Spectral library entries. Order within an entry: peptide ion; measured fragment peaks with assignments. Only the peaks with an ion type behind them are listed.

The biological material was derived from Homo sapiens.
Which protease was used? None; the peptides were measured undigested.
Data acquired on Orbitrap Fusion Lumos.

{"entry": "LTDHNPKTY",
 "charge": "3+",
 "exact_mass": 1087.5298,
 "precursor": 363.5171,
 "mz_array": [468.185,110.072,182.082,136.076,283.130,759.380,354.142,508.278,975.455,874.407,265.119,336.131,367.137,622.322,340.198,327.204,393.215,490.268,411.225,254.643,187.144,215.140,479.227,477.259],
 "intensity_array": [1.00,0.81,0.76,0.67,0.67,0.57,0.57,0.45,0.42,0.27,0.26,0.23,0.22,0.21,0.19,0.17,0.17,0.14,0.14,0.10,0.10,0.08,0.07,0.06],
 "annotation": ["internal TDHN","imm. H","y1","imm. Y","y2","y6","internal TDH","y4","y8","y7","y2-H2O","internal TDH-H2O","internal DHN","y5","internal NPK","internal PKT","y3-H2O","y4-H2O","y3","y4^2+","a2","b2","y8-H2O^2+","internal HNPK"]}
Confidence in the match: almost certain